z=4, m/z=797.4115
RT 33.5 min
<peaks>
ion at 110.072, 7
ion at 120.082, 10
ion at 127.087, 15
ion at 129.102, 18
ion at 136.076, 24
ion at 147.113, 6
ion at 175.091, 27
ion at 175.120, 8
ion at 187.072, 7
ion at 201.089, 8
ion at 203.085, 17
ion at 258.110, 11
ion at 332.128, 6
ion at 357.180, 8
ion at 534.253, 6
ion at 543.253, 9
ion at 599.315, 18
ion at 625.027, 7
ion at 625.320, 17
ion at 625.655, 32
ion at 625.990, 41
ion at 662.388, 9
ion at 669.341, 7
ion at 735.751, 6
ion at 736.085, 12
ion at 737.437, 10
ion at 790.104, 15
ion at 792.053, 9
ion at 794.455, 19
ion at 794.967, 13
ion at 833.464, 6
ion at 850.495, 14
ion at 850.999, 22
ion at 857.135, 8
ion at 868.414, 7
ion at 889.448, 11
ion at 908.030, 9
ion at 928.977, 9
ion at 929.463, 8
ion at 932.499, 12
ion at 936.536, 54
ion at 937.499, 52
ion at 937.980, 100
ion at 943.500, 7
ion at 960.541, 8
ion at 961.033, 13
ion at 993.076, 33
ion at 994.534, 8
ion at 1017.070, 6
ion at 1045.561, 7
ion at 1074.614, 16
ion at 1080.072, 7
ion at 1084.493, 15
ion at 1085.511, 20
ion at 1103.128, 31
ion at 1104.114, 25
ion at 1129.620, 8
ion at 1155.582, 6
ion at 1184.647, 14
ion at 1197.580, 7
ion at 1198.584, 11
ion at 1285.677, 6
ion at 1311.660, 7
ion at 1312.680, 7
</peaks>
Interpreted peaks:
| m/z | ion |
|---|---|
| 175.120 | y1 +R |
| 737.437 | y13++ |
| 794.455 | y14++ +N |
| 850.999 | y15++ +L |
| 908.030 | y16++ +N |
| 936.536 | y17++ +G |
| 993.076 | y18++ +L |
| 662.388 | y18+++ |
| 1074.614 | y19++ +Y |
| 1103.128 | y20++ +G |
| 735.751 | y20+++ |
| 1184.647 | y21++ +Y |
| 790.104 | y21+++ |
| 203.085 | b2 +AM |
| 332.128 | b3 +E |
| 929.463 | b26+++ |
| 175.091 | a2 |
| 258.110 | int(GEA) |
| 110.072 | imm. H |
| 136.076 | imm. Y |
| 736.085 | y20+++ isotope |
Top hit: AMETGEAEYGYLGNLNGHEVIANRVPLIR
Est. probability: 0.90
PTMs: none
Calculated mass: 3185.5928 Da
Backbone bonds with an ion: 13 of 28
Neutral mass: 3185.617 Da
Stretches of unproven order: A1-M2, T4-E8, G17-P26

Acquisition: This one is from Desulfofundulus sp. TPOSR. Sample conditions: strain: TPOSR (DSM 110707); genome: GCF_011393055.1; material: cells; treatment: lactate (20 mM) as electron donor; time: mid-exponential phase. Protein cleavage by trypsin. The mass spectrometer used was Orbitrap Exploris 480, with HCD as the fragmentation method.